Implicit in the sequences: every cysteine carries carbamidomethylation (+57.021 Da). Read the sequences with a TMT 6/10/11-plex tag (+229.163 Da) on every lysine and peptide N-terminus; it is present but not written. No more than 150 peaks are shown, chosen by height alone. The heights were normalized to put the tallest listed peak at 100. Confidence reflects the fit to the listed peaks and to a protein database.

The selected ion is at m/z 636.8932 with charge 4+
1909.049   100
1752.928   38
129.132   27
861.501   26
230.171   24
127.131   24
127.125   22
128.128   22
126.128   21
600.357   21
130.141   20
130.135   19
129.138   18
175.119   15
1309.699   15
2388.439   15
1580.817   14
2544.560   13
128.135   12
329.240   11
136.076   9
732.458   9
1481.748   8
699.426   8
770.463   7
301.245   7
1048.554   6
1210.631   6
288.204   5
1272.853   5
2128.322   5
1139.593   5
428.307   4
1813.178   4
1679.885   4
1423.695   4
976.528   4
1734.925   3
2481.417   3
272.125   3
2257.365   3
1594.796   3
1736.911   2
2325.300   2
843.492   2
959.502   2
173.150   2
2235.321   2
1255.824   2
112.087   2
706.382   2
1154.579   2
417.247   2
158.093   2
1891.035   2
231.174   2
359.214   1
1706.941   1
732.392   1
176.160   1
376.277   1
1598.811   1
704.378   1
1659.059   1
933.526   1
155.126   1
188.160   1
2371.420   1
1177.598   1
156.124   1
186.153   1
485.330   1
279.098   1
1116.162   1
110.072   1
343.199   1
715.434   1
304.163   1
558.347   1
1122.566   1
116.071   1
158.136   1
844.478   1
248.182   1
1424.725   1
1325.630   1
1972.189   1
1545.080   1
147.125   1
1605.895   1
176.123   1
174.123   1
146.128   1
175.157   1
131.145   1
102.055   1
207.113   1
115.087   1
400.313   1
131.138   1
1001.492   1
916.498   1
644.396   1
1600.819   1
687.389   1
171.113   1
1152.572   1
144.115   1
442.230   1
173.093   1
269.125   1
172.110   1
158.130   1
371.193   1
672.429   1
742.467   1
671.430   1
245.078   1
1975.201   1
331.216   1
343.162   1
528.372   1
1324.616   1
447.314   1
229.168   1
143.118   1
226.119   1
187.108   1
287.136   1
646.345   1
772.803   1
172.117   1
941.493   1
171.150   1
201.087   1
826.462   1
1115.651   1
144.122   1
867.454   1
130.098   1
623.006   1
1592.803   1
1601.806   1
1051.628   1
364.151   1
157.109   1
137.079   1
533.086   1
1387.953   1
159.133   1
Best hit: LKEKKPGDLSDELR
P(correct): 0.90
Modifications: only the fixed ones; Formula: C102[13C]16H202N24[15N]4O32; Error: -0.8 ppm; Backbone bonds with an ion: 5 of 13; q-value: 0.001
Ions assigned: immonium E (102.055) | immonium R-17 (112.087) | reporter ion (126.128) | reporter ion (127.125) | reporter ion (127.131) | reporter ion (128.128) | reporter ion (128.135) | reporter ion (129.132) | reporter ion (129.138) | reporter ion (130.135) | reporter ion (130.141) | reporter ion (131.138) | reporter ion (131.145) | y1-18 (157.109) | y1-17 (158.093) | y1 (175.119) | y1 iso1 (176.123) | intact tag (230.171) | intact tag iso1 (231.174) | y2 (288.204) | y3 (417.247) | y6 (732.392) | y9 (1001.492) | b8 (1813.178) | b11 (2128.322) | b12 (2257.365) | p (2544.560)

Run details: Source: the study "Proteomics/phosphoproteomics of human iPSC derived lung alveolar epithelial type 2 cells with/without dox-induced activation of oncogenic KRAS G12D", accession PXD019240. The material is from Homo sapiens. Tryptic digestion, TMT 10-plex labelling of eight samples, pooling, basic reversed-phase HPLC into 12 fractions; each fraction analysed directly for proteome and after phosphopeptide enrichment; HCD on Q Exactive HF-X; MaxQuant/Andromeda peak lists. The enzyme used for digestion was trypsin. Instrument used: Q Exactive HF-X. Charge deconvolution was applied to those fragments whose charge was readable.